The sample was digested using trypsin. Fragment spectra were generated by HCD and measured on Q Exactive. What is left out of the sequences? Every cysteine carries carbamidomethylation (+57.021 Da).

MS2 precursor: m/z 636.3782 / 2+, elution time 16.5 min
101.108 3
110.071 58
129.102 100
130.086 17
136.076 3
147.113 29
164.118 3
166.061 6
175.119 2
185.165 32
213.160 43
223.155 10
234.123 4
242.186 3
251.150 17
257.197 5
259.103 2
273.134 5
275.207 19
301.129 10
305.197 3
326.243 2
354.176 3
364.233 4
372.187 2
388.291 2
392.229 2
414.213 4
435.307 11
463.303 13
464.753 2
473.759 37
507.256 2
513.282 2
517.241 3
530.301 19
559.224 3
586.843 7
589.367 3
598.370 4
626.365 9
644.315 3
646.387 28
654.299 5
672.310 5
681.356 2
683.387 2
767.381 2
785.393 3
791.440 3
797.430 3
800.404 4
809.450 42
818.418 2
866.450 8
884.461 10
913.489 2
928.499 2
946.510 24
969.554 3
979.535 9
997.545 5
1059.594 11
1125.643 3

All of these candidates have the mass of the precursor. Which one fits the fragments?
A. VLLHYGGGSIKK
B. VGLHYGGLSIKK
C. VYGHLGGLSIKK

Answer: A

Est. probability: 0.99
Peak labels: 147.113 y1, 275.207 y2, 388.291 y3, 589.367 y6, 646.387 y7, 809.450 y8, 946.510 y9, 473.759 y9^2+, 1059.594 y10, 530.301 y10^2+, 586.843 y11^2+, 213.160 b2, 326.243 b3, 463.303 b4, 626.365 b5, 683.387 b6, 797.430 b8, 884.461 b9, 997.545 b10, 1125.643 b11, 129.102 y1-H2O, 130.086 y1-NH3, 257.197 y2-H2O, 791.440 y8-H2O, 928.499 y9-H2O, 464.753 y9-H2O^2+, 866.450 b9-H2O, 979.535 b10-H2O, 185.165 a2, 435.307 a4, 598.370 a5, 969.554 a10, 223.155 LH-CO internal, 242.186 IK internal, 251.150 LH internal, 259.103 GGGS internal, 273.134 HY-CO internal, 301.129 HY internal, 364.233 LLH internal, 414.213 LHY internal, 101.108 immonium K, 110.071 immonium H, 136.076 immonium Y